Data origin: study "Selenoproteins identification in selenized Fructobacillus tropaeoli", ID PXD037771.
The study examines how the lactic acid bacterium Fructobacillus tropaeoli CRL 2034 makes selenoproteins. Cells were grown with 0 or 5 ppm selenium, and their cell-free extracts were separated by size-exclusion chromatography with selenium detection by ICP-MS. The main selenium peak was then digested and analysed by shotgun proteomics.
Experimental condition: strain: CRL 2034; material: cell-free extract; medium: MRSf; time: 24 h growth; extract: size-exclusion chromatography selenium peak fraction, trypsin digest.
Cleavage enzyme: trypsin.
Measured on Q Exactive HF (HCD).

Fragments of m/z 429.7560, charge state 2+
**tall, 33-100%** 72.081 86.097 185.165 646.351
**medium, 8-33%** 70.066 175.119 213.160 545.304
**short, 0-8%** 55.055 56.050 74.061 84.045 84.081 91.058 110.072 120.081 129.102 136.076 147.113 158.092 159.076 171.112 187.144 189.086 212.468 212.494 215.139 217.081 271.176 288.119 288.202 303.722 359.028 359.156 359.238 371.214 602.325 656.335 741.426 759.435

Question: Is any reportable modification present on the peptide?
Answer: No.

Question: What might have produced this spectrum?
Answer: VLTDAAIR
How sure: secure, 99%
Alternatives: none in contention

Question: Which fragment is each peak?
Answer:
* 175.119 = y1
* 288.202 = y2
* 359.238 = y3
* 545.304 = y5
* 646.351 = y6
* 759.435 = y7
* 213.160 = b2
* 158.092 = y1-NH3
* 271.176 = y2-NH3
* 741.426 = y7-H2O
* 371.214 = y7-H2O 2+
* 185.165 = a2
* 187.144 = internal LT-CO
* 189.086 = internal TD-CO
* 215.139 = internal LT
* 217.081 = internal TD
* 288.119 = internal TDA
* 359.156 = internal TDAA
* 72.081 = imm V
* 74.061 = imm T
* 86.097 = imm L/I

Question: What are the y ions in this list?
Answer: y1, y2, y3, y5, y6 and y7.

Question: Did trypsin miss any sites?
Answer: No.